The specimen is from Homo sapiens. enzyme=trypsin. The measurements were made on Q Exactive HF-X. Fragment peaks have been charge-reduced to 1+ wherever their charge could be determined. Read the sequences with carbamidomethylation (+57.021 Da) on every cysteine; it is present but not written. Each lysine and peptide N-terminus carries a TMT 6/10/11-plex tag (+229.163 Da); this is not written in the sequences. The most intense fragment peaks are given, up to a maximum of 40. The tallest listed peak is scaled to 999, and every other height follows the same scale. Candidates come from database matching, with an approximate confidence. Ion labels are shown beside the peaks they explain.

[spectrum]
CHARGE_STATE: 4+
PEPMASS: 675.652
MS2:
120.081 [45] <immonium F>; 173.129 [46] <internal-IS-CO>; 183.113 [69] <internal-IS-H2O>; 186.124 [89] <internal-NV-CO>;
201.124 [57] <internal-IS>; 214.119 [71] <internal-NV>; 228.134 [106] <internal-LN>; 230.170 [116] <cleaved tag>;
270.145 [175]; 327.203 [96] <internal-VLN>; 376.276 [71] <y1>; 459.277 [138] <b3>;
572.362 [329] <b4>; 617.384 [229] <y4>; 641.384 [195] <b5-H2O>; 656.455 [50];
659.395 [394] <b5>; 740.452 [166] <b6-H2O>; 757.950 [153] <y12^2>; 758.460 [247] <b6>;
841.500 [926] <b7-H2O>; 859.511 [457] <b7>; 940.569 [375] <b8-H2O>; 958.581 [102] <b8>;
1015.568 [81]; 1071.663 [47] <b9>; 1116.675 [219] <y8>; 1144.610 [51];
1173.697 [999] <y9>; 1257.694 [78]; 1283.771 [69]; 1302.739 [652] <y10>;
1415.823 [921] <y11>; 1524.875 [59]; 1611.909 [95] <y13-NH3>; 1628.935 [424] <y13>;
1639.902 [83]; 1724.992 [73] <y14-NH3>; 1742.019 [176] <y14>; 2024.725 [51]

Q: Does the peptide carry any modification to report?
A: None to report.

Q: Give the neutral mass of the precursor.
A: 2698.579 Da, the result of (m/z minus 1.00728) times 4.

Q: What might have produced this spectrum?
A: ASAISVTVLNVIEGPVFRPGSK (secure, 99%)

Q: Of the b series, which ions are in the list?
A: b3, b4, b5, b6, b7, b8 and b9.

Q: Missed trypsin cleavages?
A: No.

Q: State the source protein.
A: Desmoglein-1 (DSG1, Q02413), residues 369 to 390.

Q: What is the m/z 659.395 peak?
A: m/z 659.395 represents b5, namely the first 5 residues (ASAIS), charge 1+.